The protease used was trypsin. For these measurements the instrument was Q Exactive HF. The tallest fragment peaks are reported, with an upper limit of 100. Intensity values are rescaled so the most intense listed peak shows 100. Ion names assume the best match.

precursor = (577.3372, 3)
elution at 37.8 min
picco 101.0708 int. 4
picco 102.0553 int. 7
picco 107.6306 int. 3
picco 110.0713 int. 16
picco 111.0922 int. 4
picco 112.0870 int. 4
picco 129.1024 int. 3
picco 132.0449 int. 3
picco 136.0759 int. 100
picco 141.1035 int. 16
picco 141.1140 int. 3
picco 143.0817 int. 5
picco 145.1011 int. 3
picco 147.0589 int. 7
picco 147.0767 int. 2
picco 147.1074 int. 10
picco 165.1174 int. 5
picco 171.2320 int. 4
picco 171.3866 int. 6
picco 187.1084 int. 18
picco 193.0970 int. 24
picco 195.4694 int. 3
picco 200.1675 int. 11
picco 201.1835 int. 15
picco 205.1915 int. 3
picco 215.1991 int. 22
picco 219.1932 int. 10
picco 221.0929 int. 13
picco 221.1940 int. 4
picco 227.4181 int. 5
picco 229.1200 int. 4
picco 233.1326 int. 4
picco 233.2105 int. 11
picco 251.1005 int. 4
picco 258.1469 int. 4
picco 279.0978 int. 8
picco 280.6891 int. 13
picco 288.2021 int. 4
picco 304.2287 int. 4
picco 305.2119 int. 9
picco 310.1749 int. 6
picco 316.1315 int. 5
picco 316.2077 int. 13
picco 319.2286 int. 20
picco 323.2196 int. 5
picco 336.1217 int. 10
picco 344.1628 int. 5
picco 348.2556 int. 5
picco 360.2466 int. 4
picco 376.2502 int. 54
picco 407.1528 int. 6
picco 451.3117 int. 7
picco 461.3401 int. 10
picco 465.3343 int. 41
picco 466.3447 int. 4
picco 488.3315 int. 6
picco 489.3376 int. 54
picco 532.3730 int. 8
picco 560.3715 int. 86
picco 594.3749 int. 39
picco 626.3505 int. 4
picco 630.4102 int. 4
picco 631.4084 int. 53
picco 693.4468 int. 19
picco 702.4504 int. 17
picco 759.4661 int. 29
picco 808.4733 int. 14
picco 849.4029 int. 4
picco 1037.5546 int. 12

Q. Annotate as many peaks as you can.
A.
594.37 → y2 +E[Methyl]K[iTRAQ8plex]
693.45 → y3 +V
808.47 → y4 +D
376.25 → b1 +[iTRAQ8plex]-A
489.34 → b2 +L
560.37 → b3 +A
631.41 → b4 +A
702.45 → b5 +A
759.47 → b6 +G
1037.55 → b8 +YD
348.26 → a1
461.34 → a2
532.37 → a3
143.08 → AA internal
193.10 → GY-28 internal
221.09 → GY internal
251.10 → YD-28 internal
279.10 → YD internal
336.12 → GYD internal
136.08 → imm. Y
305.21 → tag ion

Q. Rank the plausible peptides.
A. {"[iTRAQ8plex]-ALAAAGYDVE[Methyl]K[iTRAQ8plex]": "90%"}

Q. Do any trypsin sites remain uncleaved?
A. Missed sites: 0.

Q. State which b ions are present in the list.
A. b1, b2, b3, b4, b5, b6 and b8.

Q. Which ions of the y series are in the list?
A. y2, y3 and y4.

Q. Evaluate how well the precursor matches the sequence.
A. We calculate m/z 577.3363, so the error is +1.5 ppm.